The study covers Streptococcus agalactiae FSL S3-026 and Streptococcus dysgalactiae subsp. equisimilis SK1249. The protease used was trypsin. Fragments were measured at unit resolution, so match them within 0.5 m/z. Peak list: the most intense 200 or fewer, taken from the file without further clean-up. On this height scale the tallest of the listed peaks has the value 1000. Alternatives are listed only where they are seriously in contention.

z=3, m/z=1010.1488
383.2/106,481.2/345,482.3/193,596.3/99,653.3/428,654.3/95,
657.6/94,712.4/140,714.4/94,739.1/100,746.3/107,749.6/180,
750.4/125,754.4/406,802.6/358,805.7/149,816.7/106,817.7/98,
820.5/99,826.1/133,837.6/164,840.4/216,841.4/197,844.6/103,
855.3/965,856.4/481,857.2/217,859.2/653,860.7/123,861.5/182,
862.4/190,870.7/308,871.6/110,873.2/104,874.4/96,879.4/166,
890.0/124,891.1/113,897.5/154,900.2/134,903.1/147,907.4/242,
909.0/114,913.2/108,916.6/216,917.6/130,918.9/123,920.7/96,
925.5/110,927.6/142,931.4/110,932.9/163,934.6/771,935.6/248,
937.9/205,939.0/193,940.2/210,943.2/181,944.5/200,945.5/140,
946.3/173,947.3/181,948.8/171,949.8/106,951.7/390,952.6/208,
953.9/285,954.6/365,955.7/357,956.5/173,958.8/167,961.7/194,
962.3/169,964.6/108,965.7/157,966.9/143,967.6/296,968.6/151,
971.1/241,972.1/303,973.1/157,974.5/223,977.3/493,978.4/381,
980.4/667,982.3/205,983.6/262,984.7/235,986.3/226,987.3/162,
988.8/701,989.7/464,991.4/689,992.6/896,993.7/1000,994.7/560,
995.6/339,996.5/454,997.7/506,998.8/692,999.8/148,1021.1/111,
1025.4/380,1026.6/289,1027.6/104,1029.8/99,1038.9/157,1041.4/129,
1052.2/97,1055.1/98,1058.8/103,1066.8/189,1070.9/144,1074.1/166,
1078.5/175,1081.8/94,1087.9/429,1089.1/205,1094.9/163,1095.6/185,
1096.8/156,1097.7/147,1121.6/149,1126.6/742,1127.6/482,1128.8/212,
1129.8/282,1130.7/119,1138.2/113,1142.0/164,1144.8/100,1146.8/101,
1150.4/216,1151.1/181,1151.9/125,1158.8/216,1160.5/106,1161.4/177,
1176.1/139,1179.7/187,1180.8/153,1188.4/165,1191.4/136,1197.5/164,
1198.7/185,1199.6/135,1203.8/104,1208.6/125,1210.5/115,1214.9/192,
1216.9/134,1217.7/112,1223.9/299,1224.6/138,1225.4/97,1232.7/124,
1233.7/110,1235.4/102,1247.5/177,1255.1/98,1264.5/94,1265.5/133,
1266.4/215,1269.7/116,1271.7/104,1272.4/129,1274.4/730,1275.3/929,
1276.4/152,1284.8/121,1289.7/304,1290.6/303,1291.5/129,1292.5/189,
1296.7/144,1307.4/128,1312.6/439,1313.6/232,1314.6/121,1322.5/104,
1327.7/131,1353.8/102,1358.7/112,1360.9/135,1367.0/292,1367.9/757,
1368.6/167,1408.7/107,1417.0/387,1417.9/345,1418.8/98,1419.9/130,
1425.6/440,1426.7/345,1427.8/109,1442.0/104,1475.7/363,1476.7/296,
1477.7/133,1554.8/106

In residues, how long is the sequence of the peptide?
A total of 27 residues.

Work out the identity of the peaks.
481.2 -> y(4)+, 596.3 -> y(5)+ +D, 653.3 -> y(6)+ +G, 754.4 -> y(7)+ +T, 855.3 -> y(8)+ +T, 1025.4 -> y(10)+ +AV, 1126.6 -> y(11)+ +T, 1289.7 -> y(12)+ +Y, 1475.7 -> y(13)+ +W, 802.6 -> y(14)++ +K, 859.2 -> y(15)++ +I, 916.6 -> y(16)++ +D, 1066.8 -> y(19)++ +GQD, 1274.4 -> y(23)++, 1417.0 -> y(25)++ +VW, 977.3 -> y(26)+++ +P, 712.4 -> b(6)+, 840.4 -> b(7)+ +Q, 897.5 -> b(8)+ +G, 1197.5 -> b(11)+ +GQD, 1312.6 -> b(12)+ +D, 1425.6 -> b(13)+ +I, 870.7 -> b(15)++ +KW, 1087.9 -> b(19)++, 1138.2 -> b(20)++ +T, 879.4 -> b(8)-H2O+, 954.6 -> y(9)+ or b(9)+, 654.3 -> y(6)+ isotope, 856.4 -> y(8)+ isotope, 1026.6 -> y(10)+ isotope, 1127.6 -> y(11)+ isotope, 1290.6 -> y(12)+ isotope, 1313.6 -> b(12)+ isotope, 1426.7 -> b(13)+ isotope, 1476.7 -> y(13)+ isotope

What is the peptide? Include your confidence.
* VPVWTEQGGQDDIKWYTAVTTGDGNYK | 0.99